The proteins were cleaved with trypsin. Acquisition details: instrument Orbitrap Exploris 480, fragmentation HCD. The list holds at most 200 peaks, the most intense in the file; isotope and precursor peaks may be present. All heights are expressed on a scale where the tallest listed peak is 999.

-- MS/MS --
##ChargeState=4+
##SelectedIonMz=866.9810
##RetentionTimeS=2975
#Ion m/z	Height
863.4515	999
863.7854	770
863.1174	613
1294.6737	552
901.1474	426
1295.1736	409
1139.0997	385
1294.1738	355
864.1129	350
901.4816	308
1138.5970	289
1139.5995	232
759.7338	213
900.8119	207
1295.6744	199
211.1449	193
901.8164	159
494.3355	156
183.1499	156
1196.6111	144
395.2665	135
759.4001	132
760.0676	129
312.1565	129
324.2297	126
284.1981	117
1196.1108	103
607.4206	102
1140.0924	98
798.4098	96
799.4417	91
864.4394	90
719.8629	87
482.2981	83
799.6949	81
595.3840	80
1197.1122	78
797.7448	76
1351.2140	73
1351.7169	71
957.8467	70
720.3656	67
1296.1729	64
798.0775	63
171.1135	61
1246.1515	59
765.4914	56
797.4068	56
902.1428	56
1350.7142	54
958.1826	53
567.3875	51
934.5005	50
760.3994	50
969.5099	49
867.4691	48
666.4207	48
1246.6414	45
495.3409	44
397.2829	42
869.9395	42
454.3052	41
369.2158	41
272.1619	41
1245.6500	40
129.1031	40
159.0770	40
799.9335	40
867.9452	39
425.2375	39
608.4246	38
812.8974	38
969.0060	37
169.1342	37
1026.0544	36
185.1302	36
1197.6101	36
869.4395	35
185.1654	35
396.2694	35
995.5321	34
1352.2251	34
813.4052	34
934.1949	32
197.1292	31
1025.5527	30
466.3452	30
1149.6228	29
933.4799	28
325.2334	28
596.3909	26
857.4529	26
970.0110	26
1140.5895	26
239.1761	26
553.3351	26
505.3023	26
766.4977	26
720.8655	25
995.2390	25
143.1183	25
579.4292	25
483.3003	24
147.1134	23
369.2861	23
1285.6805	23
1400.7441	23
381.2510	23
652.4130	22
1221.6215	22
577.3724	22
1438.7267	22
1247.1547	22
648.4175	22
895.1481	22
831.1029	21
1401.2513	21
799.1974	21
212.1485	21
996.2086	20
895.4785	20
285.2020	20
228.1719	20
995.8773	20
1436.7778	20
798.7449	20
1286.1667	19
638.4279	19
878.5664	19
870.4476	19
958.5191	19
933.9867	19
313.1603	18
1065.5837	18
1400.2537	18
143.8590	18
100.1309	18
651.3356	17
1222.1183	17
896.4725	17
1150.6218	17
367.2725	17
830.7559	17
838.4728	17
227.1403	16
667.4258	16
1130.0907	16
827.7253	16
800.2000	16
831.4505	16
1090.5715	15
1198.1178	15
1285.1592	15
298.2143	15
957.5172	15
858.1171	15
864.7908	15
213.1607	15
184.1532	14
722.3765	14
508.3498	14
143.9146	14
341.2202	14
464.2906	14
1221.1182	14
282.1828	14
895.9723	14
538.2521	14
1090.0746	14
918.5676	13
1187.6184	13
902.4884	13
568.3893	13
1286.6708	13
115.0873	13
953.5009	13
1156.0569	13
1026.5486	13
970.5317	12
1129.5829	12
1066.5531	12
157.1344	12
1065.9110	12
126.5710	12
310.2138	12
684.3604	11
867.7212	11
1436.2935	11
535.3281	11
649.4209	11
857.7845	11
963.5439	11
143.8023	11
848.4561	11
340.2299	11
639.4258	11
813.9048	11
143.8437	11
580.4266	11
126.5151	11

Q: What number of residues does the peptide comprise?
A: Residues: 33.

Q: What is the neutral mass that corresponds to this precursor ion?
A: Taking the proton mass 1.00728 off the m/z and then multiplying by 4 gives 3463.895 Da.

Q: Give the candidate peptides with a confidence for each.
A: TGLPLLAVLPVDPELAKLADAGRIEDYEGTSLK (0.99)

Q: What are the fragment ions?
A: 863.4515 -> y24+++ 13C | 863.7854 -> y24+++ 13C2 | 863.1174 -> y24+++ | 1294.6737 -> y24++ 13C | 901.1474 -> y25+++ 13C | 1295.1736 -> y24++ 13C2 | 1139.0997 -> y21++ 13C | 1294.1738 -> y24++ | 864.1129 -> y24+++ 13C3 | 901.4816 -> y25+++ 13C2 | 1138.5970 -> y21++ | 1139.5995 -> y21++ 13C2 | 759.7338 -> y21+++ 13C | 900.8119 -> y25+++ | 1295.6744 -> y24++ 13C3 | 211.1449 -> internal LP | 901.8164 -> y25+++ 13C3 | 494.3355 -> internal PLLAV | 183.1499 -> internal LP-CO | 1196.6111 -> y22++ 13C | 395.2665 -> internal PLLA | 759.4001 -> y21+++ | 760.0676 -> y21+++ 13C2 | 312.1565 -> internal PVD | 324.2297 -> internal LPL | 284.1981 -> internal LAV | 1196.1108 -> y22++ | 607.4206 -> internal PLLAVL | 1140.0924 -> y21++ 13C3 | 719.8629 -> y13++ | 482.2981 -> b5 | 595.3840 -> b6 | 1197.1122 -> y22++ 13C2 | 1351.2140 -> y25++ 13C | 1351.7169 -> y25++ 13C2 | 720.3656 -> y13++ 13C | 171.1135 -> internal GL | 1246.1515 -> y23++ 13C | 765.4914 -> b8 | 797.4068 -> y7 | 1350.7142 -> y25++ | 567.3875 -> a6 | 760.3994 -> y21+++ 13C3 | 969.5099 -> y18++ 13C | 666.4207 -> b7 | 495.3409 -> internal PLLAV 13C | 397.2829 -> internal LLAV | 869.9395 -> y16++ 13C | 454.3052 -> a5 | 369.2158 -> b4 | 272.1619 -> b3 | 1245.6500 -> y23++ | 129.1031 -> y1-H2O | 159.0770 -> b2 | 608.4246 -> internal PLLAVL 13C | 812.8974 -> y15++ | 969.0060 -> y18++ | 169.1342 -> internal PV-CO | 1026.0544 -> y19++ 13C | 185.1302 -> internal LA | 1197.6101 -> y22++ 13C3 | 869.4395 -> y16++ | 185.1654 -> internal VL-CO | 396.2694 -> internal PLLA 13C | 1352.2251 -> y25++ 13C3 | 813.4052 -> y15++ 13C | 197.1292 -> internal PV | 1025.5527 -> y19++ | 933.4799 -> y17++ | 325.2334 -> internal LPL 13C | 596.3909 -> b6 13C | 970.0110 -> y18++ 13C2 | 505.3023 -> y5 | 766.4977 -> b8 13C | 720.8655 -> y13++ 13C2 | 143.1183 -> internal GL-CO | 483.3003 -> b5 13C | 147.1134 -> y1 | 1400.7441 -> y26++ 13C | 381.2510 -> internal GLPL | 577.3724 -> b6-H2O | 1438.7267 -> y13 | 1401.2513 -> y26++ 13C2 | 799.1974 -> y30++++ | 212.1485 -> internal LP 13C | 285.2020 -> internal LAV 13C | 638.4279 -> a7 | 878.5664 -> b9 | 870.4476 -> y16++ 13C2 | 933.9867 -> y17++ 13C | 313.1603 -> internal PVD 13C | 1400.2537 -> y26++ | 651.3356 -> internal PVDPEL | 667.4258 -> b7 13C | 1130.0907 -> y21-H2O++ 13C | 1090.5715 -> y20++ 13C | 1285.1592 -> y24-H2O++ | 298.2143 -> internal LLA | 957.5172 -> y27+++ | 213.1607 -> internal VL | 184.1532 -> internal LP-CO 13C | 341.2202 -> a4 | 464.2906 -> b5-H2O | 538.2521 -> internal PVDPE | 1090.0746 -> y20++ | 568.3893 -> a6 13C | 1026.5486 -> y19++ 13C2 | 1129.5829 -> y21-H2O++ | 157.1344 -> internal LA-CO | 310.2138 -> internal VLP | 639.4258 -> a7 13C | 813.9048 -> y15++ 13C2